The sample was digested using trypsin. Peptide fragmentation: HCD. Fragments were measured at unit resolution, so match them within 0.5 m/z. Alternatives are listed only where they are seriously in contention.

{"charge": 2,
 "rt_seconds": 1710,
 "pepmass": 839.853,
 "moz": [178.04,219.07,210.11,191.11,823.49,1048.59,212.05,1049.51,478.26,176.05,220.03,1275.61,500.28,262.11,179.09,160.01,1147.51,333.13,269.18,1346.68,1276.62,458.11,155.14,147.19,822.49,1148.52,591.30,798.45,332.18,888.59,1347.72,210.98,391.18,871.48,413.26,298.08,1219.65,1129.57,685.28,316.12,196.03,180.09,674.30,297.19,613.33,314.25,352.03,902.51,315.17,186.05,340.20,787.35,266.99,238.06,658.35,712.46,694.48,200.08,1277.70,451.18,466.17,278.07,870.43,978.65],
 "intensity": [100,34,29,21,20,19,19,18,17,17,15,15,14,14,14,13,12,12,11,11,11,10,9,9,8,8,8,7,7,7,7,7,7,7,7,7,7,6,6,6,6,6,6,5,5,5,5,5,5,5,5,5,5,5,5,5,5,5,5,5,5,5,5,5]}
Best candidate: M(ox)ANAGAVC(cam)C(cam)HLSEDK - 99%
Modified residues: oxidation on M1, carbamidomethylation on C8 and carbamidomethylation on C9
Calculated monoisotopic mass: 1677.6909 Da
Intensity explained: 34%
Measured neutral mass: 1677.691 Da
Matched peaks: {"y1": 147.19, "y2": 262.11, "y3": 391.18, "y4": 478.26, "y5": 591.30, "y8": 1048.59, "y9": 1147.51, "y11": 1275.61, "y12": 1346.68, "b2": 219.07, "b3": 333.13, "y7-H2O": 870.43, "y7-NH3": 871.48, "y9-H2O": 1129.57, "b3-NH3": 316.12, "b7-H2O": 613.33, "a2": 191.11, "y9 M+1": 1148.52, "y11 M+1": 1276.62, "y12 M+1": 1347.72}